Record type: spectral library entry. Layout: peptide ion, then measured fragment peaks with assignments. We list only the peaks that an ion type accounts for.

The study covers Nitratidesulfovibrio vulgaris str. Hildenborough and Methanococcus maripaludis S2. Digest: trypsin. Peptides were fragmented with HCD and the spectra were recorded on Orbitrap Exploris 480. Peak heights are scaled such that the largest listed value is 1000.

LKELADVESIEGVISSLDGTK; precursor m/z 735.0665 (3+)
102.055	132 <E immonium>
129.103	338 <y1-H2O+>
147.113	55 <y1+>
173.129	116 <internal-SI-CO>
185.166	54 <internal-VI-CO>
187.072	50 <internal-AD>
201.124	93 <internal-SI>
213.161	52 <internal-VI>
215.140	50 <internal-EL-CO>
243.135	76 <internal-EL>
286.141	78 <internal-ADV>
305.183	178 <y3+>
371.230	70 <b3+>
399.223	58 <internal-LADV>
420.210	117 <y4+>
493.266	55 <b9++>
533.297	96 <y5+>
620.326	343 <y6+>
642.836	69 <b12++>
652.368	89 <b6-H2O+>
670.378	128 <b6+>
689.347	50 <y7-H2O+>
707.359	1000 <y7+>
769.450	137 <b7+>
820.444	828 <y8+>
898.493	140 <b8+>
919.517	136 <y9+>
967.516	220 <b9-H2O+>
976.534	552 <y10+>
985.522	310 <b9+>
1087.577	67 <y11-H2O+>
1098.598	102 <b10+>
1105.575	332 <y11+>
1284.675	141 <b12+>
1383.740	102 <b13+>
Est. probability: 99%

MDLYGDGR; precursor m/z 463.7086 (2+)
104.053	482 <M immonium>
112.087	23 <R-NH3 immonium>
136.076	135 <Y immonium>
158.093	36 <y1-NH3+>
175.120	135 <y1+>
215.115	25 <y2-NH3+>
219.081	207 <a2+>
232.141	577 <y2+>
247.076	683 <b2+>
249.161	88 <internal-LY-CO>
277.158	26 <internal-LY>
347.170	24 <y3+>
360.161	167 <b3+>
387.163	46 <y4-NH3+>
404.191	617 <y4+>
550.231	41 <y5-NH3+>
567.254	1000 <y5+>
663.314	22 <y6-NH3+>
680.338	679 <y6+>
795.367	813 <y7+>
Est. probability: 99%

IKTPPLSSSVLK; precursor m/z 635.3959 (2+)
129.103	749 <y1-H2O+>
130.087	27 <y1-NH3+>
147.113	58 <y1+>
171.113	42 <internal-TP-CO>
199.108	29 <internal-TP>
230.150	26 <internal-KT>
242.187	384 <b2+>
260.199	23 <y2+>
325.225	51 <b3-H2O+>
343.235	262 <b3+>
415.754	70 <y8++>
464.281	446 <y9++>
505.801	48 <b10++>
514.805	43 <y10++>
569.847	17 <y11-H2O++>
578.853	54 <y11++>
620.364	46 <y6+>
626.392	94 <precursor-H2O++>
733.453	26 <y7+>
830.504	234 <y8+>
909.548	33 <y9-H2O+>
927.555	1000 <y9+>
1010.593	125 <b10+>
1028.603	571 <y10+>
Est. probability: 99%